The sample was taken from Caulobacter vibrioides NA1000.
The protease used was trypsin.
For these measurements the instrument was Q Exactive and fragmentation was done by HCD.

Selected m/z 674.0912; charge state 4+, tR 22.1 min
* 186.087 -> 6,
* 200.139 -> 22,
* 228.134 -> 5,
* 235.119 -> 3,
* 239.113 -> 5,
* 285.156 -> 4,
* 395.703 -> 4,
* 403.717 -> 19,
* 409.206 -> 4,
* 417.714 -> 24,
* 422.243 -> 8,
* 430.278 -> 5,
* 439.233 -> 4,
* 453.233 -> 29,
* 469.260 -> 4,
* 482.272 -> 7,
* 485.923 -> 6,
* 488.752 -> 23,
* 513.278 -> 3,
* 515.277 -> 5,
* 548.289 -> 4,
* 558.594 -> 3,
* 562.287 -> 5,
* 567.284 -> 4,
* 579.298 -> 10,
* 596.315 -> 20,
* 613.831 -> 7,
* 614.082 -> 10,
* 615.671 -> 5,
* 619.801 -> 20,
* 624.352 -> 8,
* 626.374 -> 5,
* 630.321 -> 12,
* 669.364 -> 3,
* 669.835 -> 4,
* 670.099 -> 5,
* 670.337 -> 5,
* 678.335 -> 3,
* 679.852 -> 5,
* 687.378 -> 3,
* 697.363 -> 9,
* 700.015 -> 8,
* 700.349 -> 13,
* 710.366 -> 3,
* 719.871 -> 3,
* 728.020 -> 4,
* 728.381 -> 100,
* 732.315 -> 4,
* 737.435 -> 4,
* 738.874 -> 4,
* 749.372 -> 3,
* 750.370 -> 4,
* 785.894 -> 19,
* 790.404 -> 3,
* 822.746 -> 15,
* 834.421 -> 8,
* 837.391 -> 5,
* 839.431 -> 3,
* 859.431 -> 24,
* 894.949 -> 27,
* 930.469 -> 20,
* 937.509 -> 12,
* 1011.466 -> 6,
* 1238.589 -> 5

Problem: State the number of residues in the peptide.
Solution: The peptide has 25 residues.

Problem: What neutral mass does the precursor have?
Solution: With 1.00728 as the proton mass, (m/z − 1.00728) × 4 = 2692.336 Da.

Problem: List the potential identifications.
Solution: {"NLPRDTHAAFDPVTEADRGAEAAIR": "confident, 99%"}

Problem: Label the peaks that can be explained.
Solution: 200.139 a2; 228.134 b2; 239.113 int. TH; 409.206 b7-NH3++; 417.714 b7++; 422.243 y8++; 430.278 y4; 453.233 b8++; 482.272 int. LPRD; 485.923 y14+++; 488.752 b9++; 515.277 y10++; 562.287 b10++; 596.315 b5; 619.801 b11++; 630.321 y12++; 669.364 y7-H2O; 669.835 precursor-NH3++++; 678.335 int. PRDTHA; 679.852 y13++; 687.378 y7; 697.363 b6; 700.015 y20+++; 700.349 y20+++ isotope; 719.871 y14-NH3++; 728.381 y14++; 785.894 y15++; 822.746 y23+++; 834.421 b7; 859.431 y16++; 894.949 y17++; 930.469 y18++; 1238.589 b11

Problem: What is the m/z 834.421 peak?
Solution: m/z 834.421 = b7; the first 7 residues (NLPRDTH), charge 1+.